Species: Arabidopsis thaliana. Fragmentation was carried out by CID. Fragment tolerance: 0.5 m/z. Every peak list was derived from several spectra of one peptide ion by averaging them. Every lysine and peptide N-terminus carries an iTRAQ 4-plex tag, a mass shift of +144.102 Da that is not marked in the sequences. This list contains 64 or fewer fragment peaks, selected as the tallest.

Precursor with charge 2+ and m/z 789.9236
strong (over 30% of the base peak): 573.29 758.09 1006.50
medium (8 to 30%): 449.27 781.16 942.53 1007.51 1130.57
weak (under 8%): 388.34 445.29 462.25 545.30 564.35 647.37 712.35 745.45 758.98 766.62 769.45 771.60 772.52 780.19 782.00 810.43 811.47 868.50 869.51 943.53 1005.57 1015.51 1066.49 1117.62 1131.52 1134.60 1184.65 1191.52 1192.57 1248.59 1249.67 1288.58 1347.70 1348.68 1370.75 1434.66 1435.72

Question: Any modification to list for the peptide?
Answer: Yes. Modification entry: oxidation on M9.

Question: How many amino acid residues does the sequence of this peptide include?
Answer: Its length is 13 residues.

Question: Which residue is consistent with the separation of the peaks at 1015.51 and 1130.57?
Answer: The spacing of 115.06 matches aspartate (D), whose residue mass is 115.03.

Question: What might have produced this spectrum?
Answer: SVGGQPVVM[Oxidation]DSAK, 99%

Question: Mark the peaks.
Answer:
y8 1006.50
b5 573.29
y8+i 1007.51
precursor-18^2 781.16
y3 449.27
b10 1130.57
b7 769.45
y6 810.43
b8 868.50
y11 1248.59
b10+i 1131.52
a5 545.30
b4 445.29
y10 1191.52
y4 564.35
y11+i 1249.67
b8+i 869.51
b9 1015.51
y10+i 1192.57
y6+i 811.47

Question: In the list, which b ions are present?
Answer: b4, b5, b7, b8, b9 and b10.